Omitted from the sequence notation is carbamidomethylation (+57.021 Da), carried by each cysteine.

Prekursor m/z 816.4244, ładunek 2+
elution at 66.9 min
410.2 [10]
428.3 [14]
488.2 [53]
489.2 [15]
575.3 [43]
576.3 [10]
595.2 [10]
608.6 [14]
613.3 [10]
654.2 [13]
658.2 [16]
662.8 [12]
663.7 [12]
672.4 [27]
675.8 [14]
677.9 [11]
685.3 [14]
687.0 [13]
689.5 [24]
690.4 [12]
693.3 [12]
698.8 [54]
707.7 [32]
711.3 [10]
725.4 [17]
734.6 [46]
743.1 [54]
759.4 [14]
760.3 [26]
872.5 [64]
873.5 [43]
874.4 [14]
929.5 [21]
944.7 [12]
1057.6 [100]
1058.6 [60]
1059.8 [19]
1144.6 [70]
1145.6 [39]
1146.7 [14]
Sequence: LGVVM(+15.99)RSLGQSPTAAE (confidence 99%)
Modifications: oxidation on M5 | Monoisotopic mass: 1630.8349 Da | Precursor error: -0.4 ppm | Backbone bonds with an ion: 7 of 15 | Protein: Calmodulin (cam1, P05933) | Protein positions: 34-49 | Precursor neutral mass: 1630.834 Da | Residues whose order the peaks leave open: L1-R6, P12-A15
Annotation: 1057.6 [b10], 1144.6 [b11], 872.5 [b8], 1058.6 [b10 M+1], 743.1 [b15 2+], 488.2 [y5], 575.3 [y6], 1145.6 [b11 M+1], 672.4 [b6], 760.3 [y8], 929.5 [b9], 489.2 [y5 M+1], 685.3 [y7-H2O], 759.4 [b7], 576.3 [y6 M+1]

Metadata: Sample origin: Schizosaccharomyces pombe OY26. The sample: strain: oy26; material: whole cell lysate; extract: in-gel digest with GluC. Proteolysis was carried out with Glu-C. Acquisition: CID on LTQ Orbitrap Elite. The fragment scans are low resolution (about ±0.5 m/z).